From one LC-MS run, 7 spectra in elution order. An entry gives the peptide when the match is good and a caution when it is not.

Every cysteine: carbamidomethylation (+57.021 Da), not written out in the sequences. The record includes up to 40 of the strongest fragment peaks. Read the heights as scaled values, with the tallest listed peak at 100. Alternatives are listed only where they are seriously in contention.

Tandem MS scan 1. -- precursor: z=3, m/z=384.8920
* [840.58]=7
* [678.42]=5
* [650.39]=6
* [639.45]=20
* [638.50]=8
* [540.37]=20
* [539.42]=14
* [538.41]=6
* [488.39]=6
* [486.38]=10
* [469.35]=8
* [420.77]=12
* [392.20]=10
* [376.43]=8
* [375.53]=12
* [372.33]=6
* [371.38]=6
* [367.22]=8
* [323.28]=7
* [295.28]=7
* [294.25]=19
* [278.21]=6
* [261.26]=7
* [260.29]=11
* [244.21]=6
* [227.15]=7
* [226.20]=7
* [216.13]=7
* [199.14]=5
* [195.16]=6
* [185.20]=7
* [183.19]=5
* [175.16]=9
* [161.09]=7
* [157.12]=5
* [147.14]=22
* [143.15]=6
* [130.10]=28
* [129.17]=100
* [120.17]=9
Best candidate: SKPPKEPEIK, probability 0.99
Labelled peaks: y(1)-H2O = 129.17, y(1) = 147.14, y(3)++ = 195.16, b(2)-NH3 = 199.14, b(2) = 216.13, y(2) = 260.29, y(3)-H2O = 371.38, y(7)++ = 420.77, y(8)++ or y(4)-NH3 = 469.35, y(4) = 486.38, b(5) = 538.41, b(6)-NH3 = 650.39, y(7) = 840.58

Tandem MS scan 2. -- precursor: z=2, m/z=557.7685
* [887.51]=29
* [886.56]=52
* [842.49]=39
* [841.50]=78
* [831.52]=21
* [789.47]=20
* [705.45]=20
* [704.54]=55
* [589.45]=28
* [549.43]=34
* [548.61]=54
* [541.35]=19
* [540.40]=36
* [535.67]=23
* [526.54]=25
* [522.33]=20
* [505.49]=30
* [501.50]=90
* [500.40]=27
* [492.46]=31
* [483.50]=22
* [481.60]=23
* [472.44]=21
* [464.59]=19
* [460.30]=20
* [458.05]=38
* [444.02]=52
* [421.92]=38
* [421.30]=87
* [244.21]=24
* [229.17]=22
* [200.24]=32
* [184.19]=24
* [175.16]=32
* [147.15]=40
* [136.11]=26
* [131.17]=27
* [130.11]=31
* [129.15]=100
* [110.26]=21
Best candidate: LCHDEVVSR, probability 0.95
Labelled peaks: imm H = 110.26, y(1) = 175.16, y(2)-H2O = 244.21, y(7)++ = 421.30, y(4) = 460.30, y(8)++ = 501.50, b(4) = 526.54, precursor-H2O++ = 548.61, y(5) = 589.45, y(6) = 704.54, y(6) 13C = 705.45, y(7) = 841.50, y(7) 13C = 842.49

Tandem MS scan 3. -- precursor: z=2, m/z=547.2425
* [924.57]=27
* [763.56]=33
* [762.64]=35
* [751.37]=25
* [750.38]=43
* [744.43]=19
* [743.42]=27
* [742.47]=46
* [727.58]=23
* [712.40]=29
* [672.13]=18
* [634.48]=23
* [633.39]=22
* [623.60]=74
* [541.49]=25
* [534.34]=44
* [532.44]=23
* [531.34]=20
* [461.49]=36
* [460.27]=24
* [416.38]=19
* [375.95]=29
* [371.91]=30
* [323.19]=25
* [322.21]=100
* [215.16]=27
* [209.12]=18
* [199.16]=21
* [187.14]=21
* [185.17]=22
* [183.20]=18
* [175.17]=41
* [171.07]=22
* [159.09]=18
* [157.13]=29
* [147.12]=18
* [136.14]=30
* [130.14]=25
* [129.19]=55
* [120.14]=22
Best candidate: VDEPFESDR, probability 0.45
Labelled peaks: imm F = 120.14, y(1)-H2O = 157.13, y(1) = 175.17, a(2) = 187.14, b(2) = 215.16, y(6)++ = 375.95, y(6) = 750.38, y(6) 13C = 751.37

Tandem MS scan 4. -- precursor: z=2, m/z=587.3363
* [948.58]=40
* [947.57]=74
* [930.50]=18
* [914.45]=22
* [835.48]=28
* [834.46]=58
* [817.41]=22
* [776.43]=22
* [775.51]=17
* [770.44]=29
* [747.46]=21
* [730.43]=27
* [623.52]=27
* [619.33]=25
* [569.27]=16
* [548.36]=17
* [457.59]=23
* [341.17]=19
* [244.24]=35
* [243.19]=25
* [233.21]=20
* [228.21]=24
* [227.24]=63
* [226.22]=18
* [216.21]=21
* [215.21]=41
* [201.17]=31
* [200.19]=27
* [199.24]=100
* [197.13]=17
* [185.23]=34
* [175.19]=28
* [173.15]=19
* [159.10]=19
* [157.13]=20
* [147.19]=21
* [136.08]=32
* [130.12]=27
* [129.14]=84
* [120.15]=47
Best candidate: LILSQACLGAK, probability 0.99
Labelled peaks: y(1)-H2O = 129.14, y(1) = 147.19, a(2) = 199.24, b(2) = 227.24, y(5) = 548.36, y(6) = 619.33, y(7)-NH3 = 730.43, y(7) = 747.46, y(8)-NH3 = 817.41, y(8) = 834.46, y(8) 13C = 835.48, y(9)-NH3 = 930.50, y(9) = 947.57, y(9) 13C = 948.58

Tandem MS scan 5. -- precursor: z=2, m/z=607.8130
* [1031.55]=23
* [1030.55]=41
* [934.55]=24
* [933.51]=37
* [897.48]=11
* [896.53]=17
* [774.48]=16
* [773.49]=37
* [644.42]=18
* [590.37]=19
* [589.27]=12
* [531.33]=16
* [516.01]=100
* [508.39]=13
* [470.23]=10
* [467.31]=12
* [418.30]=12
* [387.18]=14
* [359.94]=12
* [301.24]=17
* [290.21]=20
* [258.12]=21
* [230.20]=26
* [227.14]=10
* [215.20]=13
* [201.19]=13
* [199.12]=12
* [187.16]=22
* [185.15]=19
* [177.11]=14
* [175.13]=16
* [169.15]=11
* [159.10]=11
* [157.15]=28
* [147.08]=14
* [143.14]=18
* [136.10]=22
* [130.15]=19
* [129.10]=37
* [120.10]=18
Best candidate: ALPCELLNER, probability 0.98
Labelled peaks: a(2) or y(1)-H2O = 157.15, y(1) = 175.13, b(2) = 185.15, y(6)++ = 387.18, y(3) = 418.30, y(7)++ = 467.31, y(8)++ = 516.01, y(4) = 531.33, y(5) = 644.42, y(6) = 773.49, y(6) 13C = 774.48, y(7) = 933.51, y(7) 13C = 934.55, y(8) = 1030.55, y(8) 13C = 1031.55

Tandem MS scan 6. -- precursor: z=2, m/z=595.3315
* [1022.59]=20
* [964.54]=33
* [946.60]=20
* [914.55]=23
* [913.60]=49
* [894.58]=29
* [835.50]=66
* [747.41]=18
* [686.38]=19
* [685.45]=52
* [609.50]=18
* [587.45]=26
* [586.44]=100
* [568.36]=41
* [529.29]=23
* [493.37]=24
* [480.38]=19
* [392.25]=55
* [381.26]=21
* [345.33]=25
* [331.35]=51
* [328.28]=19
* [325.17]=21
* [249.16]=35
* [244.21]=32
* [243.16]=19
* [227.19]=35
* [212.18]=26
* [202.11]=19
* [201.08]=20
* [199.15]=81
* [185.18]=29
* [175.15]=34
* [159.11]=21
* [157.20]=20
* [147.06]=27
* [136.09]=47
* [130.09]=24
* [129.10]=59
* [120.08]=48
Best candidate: not identified

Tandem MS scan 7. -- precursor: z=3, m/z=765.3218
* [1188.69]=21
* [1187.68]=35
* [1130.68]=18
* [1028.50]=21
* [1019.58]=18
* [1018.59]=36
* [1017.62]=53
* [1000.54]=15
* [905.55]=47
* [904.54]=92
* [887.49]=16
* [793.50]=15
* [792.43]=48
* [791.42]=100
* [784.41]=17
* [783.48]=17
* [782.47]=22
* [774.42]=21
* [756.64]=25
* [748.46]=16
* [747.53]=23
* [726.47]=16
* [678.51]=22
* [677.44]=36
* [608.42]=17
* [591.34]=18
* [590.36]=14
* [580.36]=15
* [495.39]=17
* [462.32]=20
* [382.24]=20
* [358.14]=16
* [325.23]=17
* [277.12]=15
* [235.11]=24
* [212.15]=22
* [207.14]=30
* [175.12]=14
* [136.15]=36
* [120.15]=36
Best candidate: unknown

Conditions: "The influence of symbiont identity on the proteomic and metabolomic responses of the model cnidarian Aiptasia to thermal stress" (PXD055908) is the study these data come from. The sample was obtained from Exaiptasia diaphana. Sample details: material: host tissue fraction (symbionts removed). The protein sample was treated with trypsin for digestion. Spectra were acquired by HCD fragmentation; the instrument was Orbitrap Fusion Lumos. Fragment masses are of low resolution, good to about 0.5 m/z.